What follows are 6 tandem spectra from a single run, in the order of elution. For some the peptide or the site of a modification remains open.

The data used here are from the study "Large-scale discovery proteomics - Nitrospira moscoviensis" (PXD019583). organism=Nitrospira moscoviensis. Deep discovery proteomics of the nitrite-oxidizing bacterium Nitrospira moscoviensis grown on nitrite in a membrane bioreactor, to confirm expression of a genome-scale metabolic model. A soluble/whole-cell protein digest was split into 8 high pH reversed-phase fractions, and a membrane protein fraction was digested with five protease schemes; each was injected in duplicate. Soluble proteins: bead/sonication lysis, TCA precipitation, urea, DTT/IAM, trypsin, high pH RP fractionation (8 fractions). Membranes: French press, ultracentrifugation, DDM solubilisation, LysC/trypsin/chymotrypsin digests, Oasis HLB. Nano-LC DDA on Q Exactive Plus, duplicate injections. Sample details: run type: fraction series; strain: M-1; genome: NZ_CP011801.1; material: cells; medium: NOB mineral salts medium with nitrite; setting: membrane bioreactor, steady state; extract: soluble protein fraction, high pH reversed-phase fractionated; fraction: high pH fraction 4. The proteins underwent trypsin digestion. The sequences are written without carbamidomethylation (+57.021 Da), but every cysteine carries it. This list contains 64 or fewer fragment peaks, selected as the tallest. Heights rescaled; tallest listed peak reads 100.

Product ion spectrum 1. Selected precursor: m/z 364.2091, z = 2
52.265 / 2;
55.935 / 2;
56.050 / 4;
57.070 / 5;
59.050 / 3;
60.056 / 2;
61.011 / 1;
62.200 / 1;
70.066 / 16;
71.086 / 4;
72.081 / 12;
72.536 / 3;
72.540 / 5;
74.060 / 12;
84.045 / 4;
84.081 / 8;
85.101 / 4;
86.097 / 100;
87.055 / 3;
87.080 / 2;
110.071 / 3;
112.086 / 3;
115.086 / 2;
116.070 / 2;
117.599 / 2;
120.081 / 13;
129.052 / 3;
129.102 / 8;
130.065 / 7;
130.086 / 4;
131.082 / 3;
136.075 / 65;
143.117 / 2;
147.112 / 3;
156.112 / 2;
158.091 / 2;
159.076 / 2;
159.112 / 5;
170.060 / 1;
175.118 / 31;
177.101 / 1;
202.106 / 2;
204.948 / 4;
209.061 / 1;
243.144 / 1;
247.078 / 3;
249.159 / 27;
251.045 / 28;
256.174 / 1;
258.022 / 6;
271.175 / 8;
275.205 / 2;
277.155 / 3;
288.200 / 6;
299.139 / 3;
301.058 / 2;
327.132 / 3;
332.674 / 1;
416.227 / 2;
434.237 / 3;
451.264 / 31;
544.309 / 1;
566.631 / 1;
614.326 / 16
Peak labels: no ion series assigned
Top candidate: unidentified

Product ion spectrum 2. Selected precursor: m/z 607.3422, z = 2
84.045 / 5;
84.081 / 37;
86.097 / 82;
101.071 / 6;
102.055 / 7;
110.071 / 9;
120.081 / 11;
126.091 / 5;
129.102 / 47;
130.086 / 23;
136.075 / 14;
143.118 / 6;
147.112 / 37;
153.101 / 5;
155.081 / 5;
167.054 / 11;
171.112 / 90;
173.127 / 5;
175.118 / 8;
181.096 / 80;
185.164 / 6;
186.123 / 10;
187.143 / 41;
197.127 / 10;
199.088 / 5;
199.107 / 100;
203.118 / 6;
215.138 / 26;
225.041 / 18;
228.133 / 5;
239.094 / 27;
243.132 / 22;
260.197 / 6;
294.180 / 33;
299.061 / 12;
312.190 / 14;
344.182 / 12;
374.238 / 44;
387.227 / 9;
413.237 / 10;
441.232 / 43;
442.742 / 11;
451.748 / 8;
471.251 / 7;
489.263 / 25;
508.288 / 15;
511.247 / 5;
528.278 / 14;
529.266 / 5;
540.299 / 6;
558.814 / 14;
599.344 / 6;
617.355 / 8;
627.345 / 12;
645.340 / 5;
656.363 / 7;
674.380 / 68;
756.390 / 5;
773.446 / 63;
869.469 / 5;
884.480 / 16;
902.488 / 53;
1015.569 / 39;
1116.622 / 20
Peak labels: no ion series assigned
Top candidate: no peptide assigned

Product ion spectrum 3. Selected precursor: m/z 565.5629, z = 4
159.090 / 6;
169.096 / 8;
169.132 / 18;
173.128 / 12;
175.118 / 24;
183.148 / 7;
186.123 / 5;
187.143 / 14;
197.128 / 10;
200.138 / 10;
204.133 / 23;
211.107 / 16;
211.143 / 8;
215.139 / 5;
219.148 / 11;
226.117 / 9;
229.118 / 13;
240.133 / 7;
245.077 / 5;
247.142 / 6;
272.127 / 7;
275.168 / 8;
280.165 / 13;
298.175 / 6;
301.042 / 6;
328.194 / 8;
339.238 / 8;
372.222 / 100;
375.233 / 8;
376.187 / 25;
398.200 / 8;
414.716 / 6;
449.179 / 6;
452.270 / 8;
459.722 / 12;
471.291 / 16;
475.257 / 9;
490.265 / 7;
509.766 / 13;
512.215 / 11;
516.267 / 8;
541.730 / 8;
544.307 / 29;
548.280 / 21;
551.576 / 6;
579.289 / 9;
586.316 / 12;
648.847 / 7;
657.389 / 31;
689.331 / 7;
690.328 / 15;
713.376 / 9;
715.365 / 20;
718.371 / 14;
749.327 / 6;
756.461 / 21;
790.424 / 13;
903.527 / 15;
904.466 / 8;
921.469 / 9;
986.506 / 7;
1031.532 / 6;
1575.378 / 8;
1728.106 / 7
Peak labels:
372.222,y4
204.133,y2
715.365,y7
471.291,y5
280.165,int(PVT-H2O)
586.316,y6
226.117,int(PAG)
579.289,b5
275.168,y3
689.331,b6-H2O
298.175,int(PVT)
449.179,b4-NH3
186.123,y2-H2O
Top candidate: QEHAIQKPVTLSVIEDVPAGK
Est. probability: 90%
Elemental formula: C100H167N27O32
Theoretical neutral mass: 2258.2270 Da
Bond coverage: 7 of 20
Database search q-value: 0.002
Residues whose order the peaks leave open: Q1-I5, Q6-I14, G20-K21

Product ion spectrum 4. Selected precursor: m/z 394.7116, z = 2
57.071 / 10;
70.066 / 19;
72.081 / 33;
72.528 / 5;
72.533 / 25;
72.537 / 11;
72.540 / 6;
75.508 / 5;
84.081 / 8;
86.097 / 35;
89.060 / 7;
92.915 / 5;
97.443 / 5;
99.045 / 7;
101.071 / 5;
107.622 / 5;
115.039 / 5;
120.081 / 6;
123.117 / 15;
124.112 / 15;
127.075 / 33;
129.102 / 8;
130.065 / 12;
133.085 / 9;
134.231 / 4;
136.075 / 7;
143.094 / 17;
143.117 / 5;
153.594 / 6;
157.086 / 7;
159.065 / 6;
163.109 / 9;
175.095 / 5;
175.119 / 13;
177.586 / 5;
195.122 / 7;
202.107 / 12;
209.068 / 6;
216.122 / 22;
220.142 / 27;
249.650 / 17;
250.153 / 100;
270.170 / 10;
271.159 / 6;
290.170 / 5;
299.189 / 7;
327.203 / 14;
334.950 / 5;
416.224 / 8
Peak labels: no ion series assigned
Top candidate: no confident match

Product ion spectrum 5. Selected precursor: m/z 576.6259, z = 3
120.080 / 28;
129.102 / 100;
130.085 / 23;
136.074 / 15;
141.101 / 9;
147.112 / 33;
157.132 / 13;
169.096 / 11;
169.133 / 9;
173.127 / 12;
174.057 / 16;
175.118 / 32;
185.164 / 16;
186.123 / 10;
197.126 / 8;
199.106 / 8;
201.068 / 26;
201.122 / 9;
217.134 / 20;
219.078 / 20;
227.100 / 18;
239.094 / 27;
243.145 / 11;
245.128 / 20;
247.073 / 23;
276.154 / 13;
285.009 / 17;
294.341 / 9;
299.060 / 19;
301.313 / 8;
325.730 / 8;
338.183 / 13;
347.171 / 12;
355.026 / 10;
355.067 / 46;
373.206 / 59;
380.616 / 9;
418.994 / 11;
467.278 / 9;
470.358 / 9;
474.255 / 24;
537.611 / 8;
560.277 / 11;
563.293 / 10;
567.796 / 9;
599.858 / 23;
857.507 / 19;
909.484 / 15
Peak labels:
129.102,y1-H2O
373.206,y3
147.112,y1
120.080,F immonium
474.255,y4
130.085,y1-NH3
247.073,b2
219.078,a2
276.154,y2
Top candidate: MDPFLHDTVVVTPEK
Est. probability: 85%
Elemental formula: C78H122N18O24S
Theoretical neutral mass: 1726.8600 Da
Bond coverage: 5 of 14
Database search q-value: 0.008
Residues whose order the peaks leave open: M1-D2, P3-V11

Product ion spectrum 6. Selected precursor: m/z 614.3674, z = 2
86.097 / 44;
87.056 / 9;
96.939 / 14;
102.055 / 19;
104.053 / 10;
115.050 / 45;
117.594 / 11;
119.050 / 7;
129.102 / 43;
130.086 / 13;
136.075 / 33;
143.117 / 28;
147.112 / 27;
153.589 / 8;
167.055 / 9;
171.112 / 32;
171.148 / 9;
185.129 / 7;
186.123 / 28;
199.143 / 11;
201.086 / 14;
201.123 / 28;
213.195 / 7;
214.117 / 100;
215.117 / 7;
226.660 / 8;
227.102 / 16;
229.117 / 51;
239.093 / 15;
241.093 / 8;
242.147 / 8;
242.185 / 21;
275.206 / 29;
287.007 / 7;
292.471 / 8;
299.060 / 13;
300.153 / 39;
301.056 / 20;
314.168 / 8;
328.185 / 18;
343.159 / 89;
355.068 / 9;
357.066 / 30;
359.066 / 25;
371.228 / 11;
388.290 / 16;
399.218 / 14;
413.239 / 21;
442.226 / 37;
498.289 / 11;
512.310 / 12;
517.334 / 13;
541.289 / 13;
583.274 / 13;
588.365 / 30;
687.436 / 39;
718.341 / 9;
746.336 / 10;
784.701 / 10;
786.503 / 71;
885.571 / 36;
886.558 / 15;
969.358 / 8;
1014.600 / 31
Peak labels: no ion series assigned
Top candidate: no reliable match